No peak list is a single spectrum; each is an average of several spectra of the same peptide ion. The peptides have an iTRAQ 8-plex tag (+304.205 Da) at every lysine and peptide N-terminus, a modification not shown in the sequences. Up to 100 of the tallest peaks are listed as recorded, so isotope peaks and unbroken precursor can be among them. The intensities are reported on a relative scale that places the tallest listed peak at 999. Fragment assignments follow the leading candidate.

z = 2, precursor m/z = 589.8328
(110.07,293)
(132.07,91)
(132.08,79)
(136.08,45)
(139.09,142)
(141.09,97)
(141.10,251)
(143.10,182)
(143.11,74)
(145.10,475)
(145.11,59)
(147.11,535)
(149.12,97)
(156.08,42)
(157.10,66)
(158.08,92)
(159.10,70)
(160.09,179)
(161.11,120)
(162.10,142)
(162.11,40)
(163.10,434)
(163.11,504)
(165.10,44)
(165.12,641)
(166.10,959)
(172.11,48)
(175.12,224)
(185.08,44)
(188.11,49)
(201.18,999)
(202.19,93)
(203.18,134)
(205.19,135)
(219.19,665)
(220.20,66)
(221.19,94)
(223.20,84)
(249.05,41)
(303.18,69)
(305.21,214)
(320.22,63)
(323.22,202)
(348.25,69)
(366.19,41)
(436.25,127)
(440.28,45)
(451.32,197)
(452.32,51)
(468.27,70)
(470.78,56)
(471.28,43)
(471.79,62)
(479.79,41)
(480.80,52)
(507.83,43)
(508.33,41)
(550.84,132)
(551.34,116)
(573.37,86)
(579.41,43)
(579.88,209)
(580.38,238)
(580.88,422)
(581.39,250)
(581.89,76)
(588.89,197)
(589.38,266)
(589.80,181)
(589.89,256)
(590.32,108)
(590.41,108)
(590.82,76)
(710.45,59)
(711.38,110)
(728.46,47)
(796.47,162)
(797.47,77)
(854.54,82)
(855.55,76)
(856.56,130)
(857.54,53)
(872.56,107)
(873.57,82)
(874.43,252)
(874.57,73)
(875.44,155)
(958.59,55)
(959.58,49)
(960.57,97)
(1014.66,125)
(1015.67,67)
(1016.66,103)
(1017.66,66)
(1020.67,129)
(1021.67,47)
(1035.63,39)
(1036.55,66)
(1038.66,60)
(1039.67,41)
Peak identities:
175.12	y1
711.38	y6
468.27	b1
796.47	b4
366.19	y3-NH3
440.28	a1
110.07	immonium H
136.08	immonium Y
305.21	cleaved tag
797.47	b4 iso1
ID: YTINHAR, probability 90%
Mods: only the fixed ones; Elemental formula: C45[13C]7H83N16[15N]O14; Intensity explained: 8%; Backbone bonds with an ion: 3 of 6; Protein's organism: Escherichia coli; Order taken from the database: T2-N4, H5-A6

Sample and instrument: Source species: Escherichia coli. Fragmentation type: HCD.